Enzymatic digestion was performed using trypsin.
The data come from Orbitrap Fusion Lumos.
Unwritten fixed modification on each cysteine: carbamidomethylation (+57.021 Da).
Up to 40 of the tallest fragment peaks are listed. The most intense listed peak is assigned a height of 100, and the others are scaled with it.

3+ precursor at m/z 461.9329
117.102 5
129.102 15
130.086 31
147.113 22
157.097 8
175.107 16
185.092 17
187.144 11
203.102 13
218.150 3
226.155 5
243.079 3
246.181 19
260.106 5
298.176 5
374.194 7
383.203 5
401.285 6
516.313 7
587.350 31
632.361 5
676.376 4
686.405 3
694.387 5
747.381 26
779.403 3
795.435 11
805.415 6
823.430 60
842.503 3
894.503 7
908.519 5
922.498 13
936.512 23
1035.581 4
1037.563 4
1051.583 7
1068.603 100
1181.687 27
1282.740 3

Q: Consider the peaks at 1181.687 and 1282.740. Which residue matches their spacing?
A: Subtraction gives 101.053, which matches the residue mass of threonine (T) (101.048).

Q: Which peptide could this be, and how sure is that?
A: TTLPERPLTEVK, 99%

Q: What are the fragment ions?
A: 1068.603 is y9; 130.086 is y1-NH3; 1181.687 is y10; 147.113 is y1; 246.181 is y2; 185.092 is b2-H2O; 175.107 is a2; 129.102 is y1-H2O; 203.102 is b2; 795.435 is b7; 1051.583 is y9-NH3; 694.387 is internal PERPLT; 908.519 is b8; 298.176 is b3-H2O; 383.203 is internal PER; 1282.740 is y11; 842.503 is y7; 686.405 is y6